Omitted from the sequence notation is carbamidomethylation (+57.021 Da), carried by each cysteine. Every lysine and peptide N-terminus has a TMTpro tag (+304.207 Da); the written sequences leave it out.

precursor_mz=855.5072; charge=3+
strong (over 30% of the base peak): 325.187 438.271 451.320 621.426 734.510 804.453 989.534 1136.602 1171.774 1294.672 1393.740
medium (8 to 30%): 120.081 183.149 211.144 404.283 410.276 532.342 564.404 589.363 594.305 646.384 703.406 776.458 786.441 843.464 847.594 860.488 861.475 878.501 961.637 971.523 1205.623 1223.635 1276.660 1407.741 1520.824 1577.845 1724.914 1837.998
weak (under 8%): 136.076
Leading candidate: VQGGGTGQFSAVPLNLIGLK
Match probability: 99%
Modified residues: only the fixed ones | Monoisotopic mass: 2563.4983 Da | Precursor mass error: +0.6 ppm | Bonds covered: 18 of 19 | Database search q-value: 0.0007 | Observed mass: 2563.500 Da
Annotated peaks: imm(F) (120.081), int. PL-CO (183.149), int. PL (211.144), int. PLN (325.187), b_1 (404.283), int. PLNL (438.271), y_1 (451.320), b_2 (532.342), y_2 (564.404), b_3 (589.363), y_3 (621.426), b_4 (646.384), b_5 (703.406), y_4 (734.510), a_6 (776.458), b_6-H2O (786.441), b_6 (804.453), b_7-H2O (843.464), y_5 (847.594), b_7 (861.475), y_6 (961.637), b_8-H2O (971.523), b_8 (989.534), b_9 (1136.602), y_8 (1171.774), b_10-H2O (1205.623), b_10 (1223.635), b_11-H2O (1276.660), b_11 (1294.672), b_12 (1393.740)

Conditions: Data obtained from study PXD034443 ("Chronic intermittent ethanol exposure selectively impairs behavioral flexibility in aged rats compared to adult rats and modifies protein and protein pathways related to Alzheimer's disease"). Organism of origin: Rattus norvegicus. Conditions of this sample: material: hippocampus; time: aged (70 weeks old at start); tmt mix: ethanol gavage and water gavage rats; fraction: 21. Cleaved with trypsin. Tandem mass spectra were obtained on Q Exactive HF.